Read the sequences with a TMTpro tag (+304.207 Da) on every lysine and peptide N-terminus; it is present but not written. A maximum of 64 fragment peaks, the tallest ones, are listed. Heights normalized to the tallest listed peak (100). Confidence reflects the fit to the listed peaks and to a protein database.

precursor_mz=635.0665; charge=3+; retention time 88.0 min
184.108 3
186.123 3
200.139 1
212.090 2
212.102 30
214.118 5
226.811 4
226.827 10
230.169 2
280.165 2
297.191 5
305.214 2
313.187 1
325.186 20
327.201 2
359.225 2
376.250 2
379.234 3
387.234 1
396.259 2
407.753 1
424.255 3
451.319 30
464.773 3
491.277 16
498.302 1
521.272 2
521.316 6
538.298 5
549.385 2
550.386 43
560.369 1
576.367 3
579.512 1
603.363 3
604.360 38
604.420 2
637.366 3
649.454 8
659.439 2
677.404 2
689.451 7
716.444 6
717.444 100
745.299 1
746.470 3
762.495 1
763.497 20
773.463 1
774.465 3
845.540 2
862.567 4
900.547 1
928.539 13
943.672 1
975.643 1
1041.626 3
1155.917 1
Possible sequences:
  ADLIPNLVNVVK: near certain, 99%
Modified residues: only the fixed ones
Monoisotopic mass: 1902.1799 Da
Precursor mass error: -1.2 ppm
Explained intensity: 83%
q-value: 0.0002
Protein: Probable lipoprotein (lemA, Q6MNN7)
Protein positions: 46-57
Species: Bdellovibrio bacteriovorus
Neutral mass: 1902.178 Da
Matched peaks: 184.11 int(PN-CO); 186.12 int(VN-CO); 212.10 int(PN); 214.12 int(VN); 305.21 tag ion; 313.19 int(VNV); 325.19 int(IPN); 327.20 int(NLV); 376.25 b1; 424.26 int(PNLV); 451.32 y1; 491.28 b2; 538.30 int(PNLVN); 550.39 y2; 576.37 a3; 604.36 b3; 637.37 int(PNLVNV); 649.45 y3; 689.45 a4; 717.44 b4; 746.47 y4-NH3; 763.50 y4; 845.54 y5-NH3; 862.57 y5; 900.55 a6; 928.54 b6; 975.64 y6; 1041.63 b7

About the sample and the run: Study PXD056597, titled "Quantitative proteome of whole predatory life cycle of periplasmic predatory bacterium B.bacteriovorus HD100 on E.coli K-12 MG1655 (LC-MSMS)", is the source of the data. Derived from Bdellovibrio bacteriovorus HD100. The enzyme used for digestion was trypsin. Instrument for these spectra: Orbitrap Fusion Lumos.